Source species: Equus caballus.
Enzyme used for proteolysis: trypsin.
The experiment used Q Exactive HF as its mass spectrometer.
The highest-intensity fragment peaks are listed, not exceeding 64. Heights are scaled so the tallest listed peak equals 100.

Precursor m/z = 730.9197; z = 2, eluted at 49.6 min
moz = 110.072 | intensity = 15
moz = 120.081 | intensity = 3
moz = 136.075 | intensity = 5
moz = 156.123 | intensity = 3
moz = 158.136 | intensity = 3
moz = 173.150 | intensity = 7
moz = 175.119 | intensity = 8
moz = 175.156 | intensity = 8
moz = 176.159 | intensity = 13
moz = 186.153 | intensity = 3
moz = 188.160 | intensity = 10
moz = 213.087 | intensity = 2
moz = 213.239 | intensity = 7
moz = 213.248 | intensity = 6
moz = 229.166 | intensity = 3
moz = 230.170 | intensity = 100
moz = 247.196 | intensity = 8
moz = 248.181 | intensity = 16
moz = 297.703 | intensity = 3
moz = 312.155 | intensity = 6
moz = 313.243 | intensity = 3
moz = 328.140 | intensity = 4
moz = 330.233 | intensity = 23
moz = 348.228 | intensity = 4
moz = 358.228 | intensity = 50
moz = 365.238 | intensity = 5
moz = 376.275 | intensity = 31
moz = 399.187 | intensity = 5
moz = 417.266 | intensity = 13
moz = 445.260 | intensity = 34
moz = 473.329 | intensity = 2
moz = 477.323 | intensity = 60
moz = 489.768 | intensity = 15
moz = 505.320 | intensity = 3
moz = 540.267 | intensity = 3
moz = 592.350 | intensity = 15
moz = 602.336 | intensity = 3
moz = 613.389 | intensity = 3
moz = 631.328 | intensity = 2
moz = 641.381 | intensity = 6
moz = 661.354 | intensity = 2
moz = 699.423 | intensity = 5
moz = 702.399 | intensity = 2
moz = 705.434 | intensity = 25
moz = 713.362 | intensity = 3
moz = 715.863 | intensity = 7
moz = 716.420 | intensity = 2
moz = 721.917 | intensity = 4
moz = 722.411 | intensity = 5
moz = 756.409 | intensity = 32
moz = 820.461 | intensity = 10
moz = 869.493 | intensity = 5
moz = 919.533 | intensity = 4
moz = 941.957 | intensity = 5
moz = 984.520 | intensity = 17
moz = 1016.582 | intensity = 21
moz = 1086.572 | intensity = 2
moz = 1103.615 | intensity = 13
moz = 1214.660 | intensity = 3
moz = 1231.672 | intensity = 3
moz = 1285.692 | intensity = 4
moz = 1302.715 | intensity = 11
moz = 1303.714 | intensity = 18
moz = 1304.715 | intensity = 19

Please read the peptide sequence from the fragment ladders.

The precursor m/z of 730.9197 at charge 2+ translates to a neutral mass of 1459.825 Da.

The y series is read from the C-terminus and starts from water plus a proton (19.018):
y1 376.275: +357.257 = K(+229.16)
y2 477.323: +101.048 = T
y3 592.350: +115.027 = D
y4 705.434: +113.084 = L/I
y5 820.461: +115.027 = D
y6 919.533: +99.072 = V
y7 1016.582: +97.049 = P
y8 1103.615: +87.033 = S
Step from the last y ion to MH+: 357.22 = Q with the terminal +229.16

b ladder, starting at 1.007 for a proton, read from the N-terminus:
b1 358.228: +357.221 = Q with the terminal +229.16
b2 445.260: +87.032 = S
b4 641.381: +196.121 = a gap consistent with P + V
b5 756.409: +115.028 = D
b6 869.493: +113.084 = L/I
b7 984.520: +115.027 = D
Mass difference, last b ion to MH+ minus H2O: 458.30 = a gap consistent with K(+229.16) + T

The match is (tmt)-QSPVDIDTK(tmt) (calculated mass 1459.829 Da). The ladders do not distinguish L from I.

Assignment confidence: 0.99
What each peak is:
- y1, 376.28
- y2, 477.32
- y3, 592.35
- y4, 705.43
- y5, 820.46
- y6, 919.53
- y7, 1016.58
- y8, 1103.62
- b1, 358.23
- b2, 445.26
- b4, 641.38
- b5, 756.41
- b6, 869.49
- b7, 984.52
- a1, 330.23
- a2, 417.27
- a4, 613.39
- precursor-H2O++, 721.92
- precursor-NH3++, 722.41
- internal PVD, 312.16
- internal SPVD, 399.19
- internal PVDID, 540.27
- whole tag, 230.17